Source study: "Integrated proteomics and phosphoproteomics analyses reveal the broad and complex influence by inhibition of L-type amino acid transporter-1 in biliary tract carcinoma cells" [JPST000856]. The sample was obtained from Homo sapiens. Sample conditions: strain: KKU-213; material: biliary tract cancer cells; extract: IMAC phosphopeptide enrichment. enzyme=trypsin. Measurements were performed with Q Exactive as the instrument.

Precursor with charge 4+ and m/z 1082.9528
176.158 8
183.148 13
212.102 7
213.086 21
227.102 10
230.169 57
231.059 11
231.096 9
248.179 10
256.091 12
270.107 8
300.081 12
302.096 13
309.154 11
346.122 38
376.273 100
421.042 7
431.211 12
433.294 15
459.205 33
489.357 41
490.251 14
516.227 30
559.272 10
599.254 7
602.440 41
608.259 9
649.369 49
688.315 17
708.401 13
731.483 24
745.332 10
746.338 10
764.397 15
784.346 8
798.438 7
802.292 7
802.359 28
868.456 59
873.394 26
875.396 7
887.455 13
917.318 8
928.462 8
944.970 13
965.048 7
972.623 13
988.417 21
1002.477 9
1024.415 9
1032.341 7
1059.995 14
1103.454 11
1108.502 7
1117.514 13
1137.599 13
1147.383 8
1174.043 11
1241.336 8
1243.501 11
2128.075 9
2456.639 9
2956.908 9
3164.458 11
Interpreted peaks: y1 = 376.273 | y2 = 489.357 | y3 = 602.440 | y4 = 731.483 | y6 = 972.623 | y10²⁺ = 708.401 | y13²⁺ = 887.455 | y14²⁺ = 944.970 | y15²⁺ = 1002.477 | y16²⁺ = 1059.995 | y17²⁺ = 1117.514 | y18²⁺ = 1174.043 | b2 = 490.251 | y17-H2O²⁺ = 1108.502 | b3-H3PO4 = 559.272 | b4-H3PO4 = 688.315 | b6-H3PO4 = 802.359 | b7-H3PO4 = 873.394 | b8-H3PO4 = 988.417 | b9-H3PO4 = 1103.454 | int DD = 231.059 | int ADD = 302.096 | whole tag = 230.169
Rank 1: (+229.16)-MES(+79.97)EGGADDS(+79.97)AEEGDLLDDDDNEDRGDDQLELIK(+229.16) (very high, 99%)
Monoisotopic mass: 4327.7766 Da | Precursor mass error: +1.3 ppm | Backbone bonds with an ion: 13 of 33 | Protein match: Heterogeneous nuclear ribonucleoproteins C1/C2 (HNRNPC, P07910) | Position in protein: 251-284 | Neutral mass: 4327.782 Da